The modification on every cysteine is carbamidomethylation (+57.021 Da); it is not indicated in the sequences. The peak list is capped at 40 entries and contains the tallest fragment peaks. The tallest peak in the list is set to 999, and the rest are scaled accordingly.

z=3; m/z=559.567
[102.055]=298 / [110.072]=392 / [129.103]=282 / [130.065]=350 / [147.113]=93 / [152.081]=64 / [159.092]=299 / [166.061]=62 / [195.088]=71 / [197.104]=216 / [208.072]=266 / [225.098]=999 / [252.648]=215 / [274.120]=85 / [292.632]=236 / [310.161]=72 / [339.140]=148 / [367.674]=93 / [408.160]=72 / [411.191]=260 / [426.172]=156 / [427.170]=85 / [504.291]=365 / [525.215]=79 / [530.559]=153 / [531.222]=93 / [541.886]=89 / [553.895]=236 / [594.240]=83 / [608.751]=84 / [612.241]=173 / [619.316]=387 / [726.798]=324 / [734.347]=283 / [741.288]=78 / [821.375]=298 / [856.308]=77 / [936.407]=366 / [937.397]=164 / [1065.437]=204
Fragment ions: y1+ at 147.11; y4+ at 504.29; y4++ at 252.65; y5+ at 619.32; y5++ at 310.16; y6+ at 734.35; y6++ at 367.67; y7+ at 821.38; y7++ at 411.19; y8+ at 936.41; y9+ at 1065.44; y12++ at 726.80; y13+++ at 530.56; b2+ at 225.10; b3+ at 339.14; b4+ at 426.17; b6+ at 741.29; y1-H2O+ at 129.10; b4-H2O+ at 408.16; b5-H2O+ at 594.24; a2+ at 197.10; prec-NH3+++ at 553.90; internal SW at 274.12; imm. E at 102.06; imm. H at 110.07; imm. W at 159.09
Rank 1: SHNSWEN[Deamidated]SDDSRNK
Est. probability: 99%
Modified residues: deamidation on N7; Chemical formula: C66H97N23O29

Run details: The biological material was derived from Homo sapiens. The sample: method: Q Exactive, LC-MS/MS. Enzyme: trypsin. Precursor fragmentation: HCD.